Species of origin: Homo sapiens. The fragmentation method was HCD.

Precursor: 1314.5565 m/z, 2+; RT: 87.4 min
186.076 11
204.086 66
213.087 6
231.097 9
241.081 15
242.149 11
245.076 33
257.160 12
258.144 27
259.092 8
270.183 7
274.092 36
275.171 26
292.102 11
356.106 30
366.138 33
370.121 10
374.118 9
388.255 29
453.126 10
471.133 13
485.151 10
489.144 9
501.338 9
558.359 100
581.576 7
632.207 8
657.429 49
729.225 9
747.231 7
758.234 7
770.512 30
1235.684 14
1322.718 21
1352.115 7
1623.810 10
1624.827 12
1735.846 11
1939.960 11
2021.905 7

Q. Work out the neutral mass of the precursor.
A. 2627.098 Da, obtained as 2 × (m/z − 1.00728).

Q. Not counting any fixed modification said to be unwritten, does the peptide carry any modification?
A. Yes, it is modified: carbamidomethylation on C14.

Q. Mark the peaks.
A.
231.097 → a2
241.081 → b2-H2O
242.149 → int. IQ
245.076 → int. ED
257.160 → y2-H2O
258.144 → y2-NH3
259.092 → b2
270.183 → int. LVG
275.171 → y2
356.106 → int. EED-H2O
370.121 → b3-H2O
374.118 → int. EED
388.255 → y3
485.151 → b4-H2O
489.144 → int. EDED
501.338 → y4
558.359 → y5
632.207 → b5
657.429 → y6
729.225 → b6-H2O
747.231 → b6
770.512 → y7
1235.684 → y11
1322.718 → y12
1623.810 → y15
1624.827 → y15 M+1

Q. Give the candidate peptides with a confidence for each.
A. EEEDEDEEDGESGC[Carbamidomethyl]TFLVGLIQK
Est. probability: 99%

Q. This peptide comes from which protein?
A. Calpain-2 catalytic subunit (CAPN2, P17655), residues 392 to 414.

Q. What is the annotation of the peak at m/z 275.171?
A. For m/z 275.171, the assignment is y2: the last 2 residues (QK), charge 1+.

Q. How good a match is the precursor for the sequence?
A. Computed m/z 1314.5607, giving -3.2 ppm error.